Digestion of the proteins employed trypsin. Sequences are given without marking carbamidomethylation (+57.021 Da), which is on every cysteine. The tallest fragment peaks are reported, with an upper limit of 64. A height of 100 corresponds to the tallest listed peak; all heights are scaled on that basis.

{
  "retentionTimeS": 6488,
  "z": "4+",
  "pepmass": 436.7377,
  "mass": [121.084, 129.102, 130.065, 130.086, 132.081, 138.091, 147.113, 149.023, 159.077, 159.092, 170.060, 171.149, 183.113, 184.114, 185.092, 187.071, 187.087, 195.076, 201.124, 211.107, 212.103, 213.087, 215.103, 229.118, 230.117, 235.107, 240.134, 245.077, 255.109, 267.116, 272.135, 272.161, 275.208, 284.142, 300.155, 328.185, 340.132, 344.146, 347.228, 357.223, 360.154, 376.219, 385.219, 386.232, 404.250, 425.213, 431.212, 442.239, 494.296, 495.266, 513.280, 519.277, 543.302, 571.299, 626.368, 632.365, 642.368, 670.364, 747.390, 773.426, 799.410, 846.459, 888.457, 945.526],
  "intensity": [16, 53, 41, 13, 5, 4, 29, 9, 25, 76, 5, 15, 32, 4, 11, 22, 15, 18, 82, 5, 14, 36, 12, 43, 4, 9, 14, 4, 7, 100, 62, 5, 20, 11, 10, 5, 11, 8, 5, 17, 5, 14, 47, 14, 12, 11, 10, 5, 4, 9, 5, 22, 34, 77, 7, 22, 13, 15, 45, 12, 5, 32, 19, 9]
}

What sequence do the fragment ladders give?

The precursor at m/z 436.7377, charge 4+, has a neutral mass of 1742.922 Da.

In the y series, reading runs from the C-terminus and begins at water plus a proton (19.018):
y1 147.113: +128.095 = K
y2 275.208: +128.095 = K
y3 404.250: +129.042 = E
y4 519.277: +115.027 = D
y5 632.365: +113.088 = L/I
y6 747.390: +115.025 = D
y7 846.459: +99.069 = V
y8 945.526: +99.067 = V
Between the last y ion and the whole peptide (MH+): 798.40 = a stretch of undetermined residues

Reading from the N-terminal end, the b series starts at a proton (1.007):
b2 272.135: +271.128 = perhaps D + R (order unknown)
b3 385.219: +113.084 = L/I
b4 571.299: +186.080 = W
b5 670.364: +99.065 = V
b6 799.410: +129.046 = E

So far the sequence reads <gap 271.128>LWVEVVDLDEKK, with masses in place of the unread parts. Leu and Ile weigh the same, so both are written L.

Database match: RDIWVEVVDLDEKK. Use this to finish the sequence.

- RD: calculated 271.128, observed 271.128
The whole peptide comes to 1742.920 Da, against 1742.922 measured.

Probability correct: 99%
Fragment ions: b(4) (571.299) | immonium W (159.092) | b(2) (272.135) | y(1)-H2O (129.102) | b(3) (385.219) | y(6) (747.390) | a(4) (543.302) | y(7) (846.459) | y(1) (147.113) | y(4) (519.277) | y(5) (632.365) | y(2) (275.208) | a(3) (357.223) | b(5) (670.364) | a(5) (642.368) | y(1)-NH3 (130.086) | y(3) (404.250) | y(8) (945.526) | internal-DLD (344.146) | b(2)-NH3 (255.109) | b(6) (799.410) | internal-VEV (328.185)